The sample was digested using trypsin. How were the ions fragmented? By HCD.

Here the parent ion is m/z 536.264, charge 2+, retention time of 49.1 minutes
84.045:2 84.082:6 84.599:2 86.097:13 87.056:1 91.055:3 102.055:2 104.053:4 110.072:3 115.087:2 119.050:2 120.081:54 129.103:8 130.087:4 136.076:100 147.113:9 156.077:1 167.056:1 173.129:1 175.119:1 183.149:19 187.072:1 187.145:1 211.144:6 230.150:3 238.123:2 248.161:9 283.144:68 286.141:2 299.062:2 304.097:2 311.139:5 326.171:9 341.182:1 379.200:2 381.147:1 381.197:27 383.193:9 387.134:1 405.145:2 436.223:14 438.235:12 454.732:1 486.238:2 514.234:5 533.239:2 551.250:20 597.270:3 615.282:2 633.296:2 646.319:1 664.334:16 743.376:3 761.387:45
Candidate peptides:
1. YFPLDGMTK	99%
Intensity explained: 90% | Backbone bonds with an ion: 8 of 8 | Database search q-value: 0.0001 | Order taken from the database: none
Fragment matches:
84.045 2 n/a
84.082 6 imm. K-NH3
84.599 2 n/a
86.097 13 imm. L/I
87.056 1 n/a
91.055 3 n/a
102.055 2 n/a
104.053 4 imm. M
110.072 3 n/a
115.087 2 n/a
119.050 2 n/a
120.081 54 imm. F
129.103 8 y1-H2O
130.087 4 y1-NH3
136.076 100 imm. Y
147.113 9 y1
156.077 1 n/a
167.056 1 n/a
173.129 1 n/a
175.119 1 n/a
183.149 19 int PL-CO
187.072 1 n/a
187.145 1 n/a
211.144 6 int PL
230.150 3 y2-H2O
238.123 2 n/a
248.161 9 y2
283.144 68 a2
286.141 2 int LDG
299.062 2 n/a
304.097 2 int DGM
311.139 5 b2
326.171 9 int PLD
341.182 1 n/a
379.200 2 y3
381.147 1 n/a
381.197 27 y7²⁺
383.193 9 int PLDG
387.134 1 n/a
405.145 2 int DGMT
436.223 14 y4
438.235 12 n/a
454.732 1 y8²⁺
486.238 2 n/a
514.234 5 int PLDGM
533.239 2 y5-H2O
551.250 20 y5
597.270 3 n/a
615.282 2 int PLDGMT
633.296 2 n/a
646.319 1 y6-H2O
664.334 16 y6
743.376 3 y7-H2O
761.387 45 y7